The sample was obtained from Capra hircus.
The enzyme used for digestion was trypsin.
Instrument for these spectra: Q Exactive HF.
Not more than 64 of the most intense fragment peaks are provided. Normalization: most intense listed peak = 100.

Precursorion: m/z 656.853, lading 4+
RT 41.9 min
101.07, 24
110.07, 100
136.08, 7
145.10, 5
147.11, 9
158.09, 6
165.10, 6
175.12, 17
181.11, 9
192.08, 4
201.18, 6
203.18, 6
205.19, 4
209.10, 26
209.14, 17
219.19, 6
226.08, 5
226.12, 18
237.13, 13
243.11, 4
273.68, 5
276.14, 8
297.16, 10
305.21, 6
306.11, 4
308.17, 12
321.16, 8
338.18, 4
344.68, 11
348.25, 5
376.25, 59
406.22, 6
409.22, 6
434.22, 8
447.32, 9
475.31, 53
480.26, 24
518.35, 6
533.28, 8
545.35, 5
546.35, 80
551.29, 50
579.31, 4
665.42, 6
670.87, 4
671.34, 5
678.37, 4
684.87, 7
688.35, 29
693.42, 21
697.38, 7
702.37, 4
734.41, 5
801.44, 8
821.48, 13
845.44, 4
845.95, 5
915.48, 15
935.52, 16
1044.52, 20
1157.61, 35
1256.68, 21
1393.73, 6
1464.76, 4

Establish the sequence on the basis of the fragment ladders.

Precursor m/z 656.853, charge 4+, neutral mass 2623.383 Da.

y ladder (C-terminus first), start = water + proton (19.018):
y1 175.12: +156.10 = R
y2 338.18: +163.06 = Y
y3 409.22: +71.04 = A
y4 480.26: +71.04 = A
y5 551.29: +71.03 = A
y6 688.35: +137.06 = H
y7 801.44: +113.09 = L/I
y8 915.48: +114.04 = N
y9 1044.52: +129.04 = E
y10 1157.61: +113.09 = L/I
y11 1256.68: +99.07 = V
y12 1393.73: +137.05 = H
y13 1464.76: +71.03 = A
From: last y ion; to: whole peptide (MH+); difference: 1159.63 = an open gap

Start at 1.007 (a proton) and follow the b series from the N-terminus:
b1 376.25: +375.24 = A with the terminal +304.21
b2 475.31: +99.06 = V
b3 546.35: +71.04 = A
b4 693.42: +147.07 = F
b5 821.48: +128.06 = Q
b6 935.52: +114.04 = N

b 935.52 plus y 1464.76 differs from the neutral mass plus two protons by 225.12 = perhaps P + Q (order unknown)

Sequence with mass gaps: (itraq8)-AVAFQN[gap 225.12]AHVLENLHAAAYR. Any L could be I.

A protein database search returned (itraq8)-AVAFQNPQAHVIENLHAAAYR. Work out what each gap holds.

Gap 225.12 -> PQ (225.111)
Whole peptide: calculated 2623.393 Da, measured 2623.383.

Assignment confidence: almost certain, 99%
Fragment matches: 101.07: Imm-Q | 110.07: Imm-H | 136.08: Imm-Y | 158.09: y1-NH3 | 175.12: y1 | 181.11: internal AH-CO | 209.10: internal AH | 209.14: internal HV-CO | 226.12: internal PQ | 237.13: internal HV | 243.11: internal QN | 276.14: internal FQ | 297.16: internal PQA | 305.21: intact tag | 308.17: internal AHV | 321.16: y2-NH3 | 338.18: y2 | 344.68: y6++ | 348.25: a1 | 376.25: b1 | 409.22: y3 | 447.32: a2 | 475.31: b2 | 480.26: y4 | 518.35: a3 | 533.28: internal PQAHV | 546.35: b3 | 551.29: y5 | 579.31: y10++ | 665.42: a4 | 671.34: y6-NH3 | 684.87: b10++ | 688.35: y6 | 693.42: b4 | 697.38: y12++ | 734.41: b11++ | 801.44: y7 | 821.48: b5 | 845.44: y15++ | 845.95: y15++ M+1 | 915.48: y8 | 935.52: b6 | 1044.52: y9 | 1157.61: y10 | 1256.68: y11 | 1393.73: y12 | 1464.76: y13